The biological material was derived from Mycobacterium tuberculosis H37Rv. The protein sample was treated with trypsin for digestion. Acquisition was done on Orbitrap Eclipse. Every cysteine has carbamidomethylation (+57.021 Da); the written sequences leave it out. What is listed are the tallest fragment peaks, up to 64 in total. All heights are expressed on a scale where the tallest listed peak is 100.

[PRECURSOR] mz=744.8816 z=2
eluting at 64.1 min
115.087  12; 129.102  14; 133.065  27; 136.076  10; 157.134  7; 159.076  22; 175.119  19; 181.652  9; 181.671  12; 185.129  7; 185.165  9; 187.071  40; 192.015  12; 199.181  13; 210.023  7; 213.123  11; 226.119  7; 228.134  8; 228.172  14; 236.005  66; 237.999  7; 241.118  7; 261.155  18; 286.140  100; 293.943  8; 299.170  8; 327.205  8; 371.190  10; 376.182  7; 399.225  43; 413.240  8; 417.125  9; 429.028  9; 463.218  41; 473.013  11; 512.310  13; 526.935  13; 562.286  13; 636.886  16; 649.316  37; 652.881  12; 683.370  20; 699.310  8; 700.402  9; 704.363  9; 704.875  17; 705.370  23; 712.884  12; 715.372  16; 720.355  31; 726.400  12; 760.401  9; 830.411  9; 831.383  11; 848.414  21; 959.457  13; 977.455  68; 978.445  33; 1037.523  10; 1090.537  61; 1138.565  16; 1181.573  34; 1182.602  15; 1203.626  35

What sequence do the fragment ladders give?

A precursor at m/z 744.8816 with charge 2+ means a neutral mass of 1487.749 Da.

From the C-terminus, the y series, with water plus one proton (19.018) as its origin:
y2 261.155: +242.137 = perhaps E + L/I, or K + N (order unknown)
y3 376.182: +115.027 = D
y4 463.218: +87.036 = S
y5 562.286: +99.068 = V
y6 649.316: +87.030 = S
y7 720.355: +71.039 = A
y8 848.414: +128.059 = Q
y9 977.455: +129.041 = E
y10 1090.537: +113.082 = L/I
y11 1203.626: +113.089 = L/I
The last y ion falls 285.13 short of MH+, which corresponds to perhaps E + R, or V + W (order unknown)

The b series is read from the N-terminus and starts from a proton (1.007):
b? 187.071: +186.064 = perhaps W, or A + D, or E + G (order unknown)
b? 286.140: +99.069 = V
b? 399.225: +113.085 = L/I
b? 512.310: +113.085 = L/I

Sequence with mass gaps: <186.064>VLLEQASVSD<242.137>. Each L may be isoleucine.

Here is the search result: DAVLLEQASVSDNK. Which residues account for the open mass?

186.064 = DA (calculated 186.064)
242.137 = NK (calculated 242.138)
Whole peptide: calculated 1487.747 Da, measured 1487.749.

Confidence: 0.99
What each peak is: 129.10 -> y_1-H2O, 159.08 -> a_2, 187.07 -> b_2, 261.16 -> y_2, 286.14 -> b_3, 376.18 -> y_3, 399.23 -> b_4, 463.22 -> y_4, 512.31 -> b_5, 562.29 -> y_5, 649.32 -> y_6, 720.36 -> y_7, 831.38 -> y_8-NH3, 848.41 -> y_8, 977.46 -> y_9, 1090.54 -> y_10, 1203.63 -> y_11